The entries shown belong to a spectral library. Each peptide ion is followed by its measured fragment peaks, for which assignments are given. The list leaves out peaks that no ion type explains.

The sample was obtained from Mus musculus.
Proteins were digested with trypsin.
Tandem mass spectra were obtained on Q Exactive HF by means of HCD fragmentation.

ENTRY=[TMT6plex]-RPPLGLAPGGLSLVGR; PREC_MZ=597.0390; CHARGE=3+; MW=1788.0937
m/z	Abundance	assignment
155.081	336	int. PG
157.108	63	y_1-H2O
158.092	261	y_1-NH3
175.119	611	y_1
201.124	79	int. LS
212.103	310	int. PGG
215.114	182	y_2-NH3
230.170	426	tag ion
232.141	93	y_2
325.187	184	int. PGGL
331.209	91	y_3
365.218	90	int. PPLG
375.745	157	b_5(2+)
386.271	276	b_1
412.219	101	int. PGGLS
444.293	85	y_4
525.303	89	int. PGGLSL
531.326	440	y_5
573.354	90	b_10(2+)
629.897	56	b_11(2+)
673.411	82	b_12(2+)
701.431	342	y_7
733.456	586	b_5-NH3
750.482	267	b_5
758.452	995	y_8
835.573	331	a_6
837.493	82	y_9-H2O
846.543	66	b_6-NH3
855.505	999	y_9
863.565	77	b_6
906.610	354	a_7
926.541	236	y_10
934.602	173	b_7
Confidence: 0.99

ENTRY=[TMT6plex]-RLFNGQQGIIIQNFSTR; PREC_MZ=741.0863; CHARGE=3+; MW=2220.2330
m/z	Abundance	assignment
120.081	999	F immonium
158.092	380	y_1-NH3
171.077	88	int. ST-H2O
175.119	834	y_1
186.087	123	int. GQ
189.087	82	int. ST
230.170	946	tag ion
233.165	220	int. LF-CO
234.124	113	int. FN-CO
242.150	293	int. IQ
243.109	294	int. QN
259.140	205	y_2-NH3
261.160	114	int. LF
262.119	215	int. FN
276.167	232	y_2
284.197	99	int. GII
299.171	99	int. QGI
346.172	204	y_3-NH3
363.199	231	y_3
386.271	90	b_1
482.329	341	b_2-NH3
493.241	86	y_4-NH3
503.262	86	int. IQNF
510.268	131	y_4
537.306	123	b_7(2+)
624.311	392	y_5
629.397	373	b_3-NH3
735.341	111	y_6-NH3
743.440	233	b_4-NH3
752.368	626	y_6
800.462	83	b_5-NH3
817.487	246	b_5
865.451	796	y_7
917.552	106	a_6
928.519	119	b_6-NH3
945.546	296	b_6
978.537	626	y_8
1102.631	224	a_8
1130.624	314	b_8
1148.640	345	y_10
Confidence: 0.99

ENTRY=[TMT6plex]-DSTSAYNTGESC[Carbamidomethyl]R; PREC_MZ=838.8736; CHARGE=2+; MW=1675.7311
m/z	Abundance	assignment
133.043	51	C(cam) immonium
136.076	361	Y immonium
158.093	153	y_1-NH3
175.119	592	y_1
216.098	62	int. NT
230.171	999	tag ion
248.070	66	int. SC[Carbamidomethyl]
318.123	144	y_2-NH3
345.197	471	b_1
404.234	173	a_2
405.155	96	y_3-NH3
422.181	309	y_3
432.229	85	b_2
505.280	61	a_3
515.269	45	b_3-H2O
533.277	185	b_3
592.316	71	a_4
602.300	81	b_4-H2O
608.246	61	y_5
620.309	340	b_4
663.354	67	a_5
673.336	55	b_5-H2O
691.346	337	b_5
709.293	69	y_6
806.313	66	y_7-NH3
823.338	54	y_7
826.414	82	a_6
854.410	225	b_6
968.454	150	b_7
986.398	60	y_8
1057.435	55	y_9
1332.548	320	y_12
Confidence: 0.99

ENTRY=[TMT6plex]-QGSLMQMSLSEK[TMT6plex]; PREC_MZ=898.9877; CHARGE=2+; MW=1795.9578
m/z	Abundance	assignment
230.170	999	tag ion
260.107	45	int. MQ
330.233	178	a_1
358.228	255	b_1
376.275	288	y_1
389.185	17	int. GSLM
415.250	122	b_2
474.287	103	a_3
484.272	20	b_3-H2O
487.309	14	y_2-H2O
502.283	362	b_3
505.319	100	y_2
587.372	109	a_4
592.351	191	y_3
597.355	35	b_4-H2O
615.367	259	b_4
705.436	77	y_4
718.413	47	a_5
746.407	201	b_5
792.467	125	y_5
846.471	58	a_6
874.466	258	b_6
923.508	72	y_6
977.513	15	a_7
1005.506	87	b_7
1034.542	16	y_7-NH3
1051.567	48	y_7
1074.524	16	b_8-H2O
1092.538	79	b_8
1182.604	43	y_8
1187.610	15	b_9-H2O
1292.656	17	b_10
Confidence: 0.99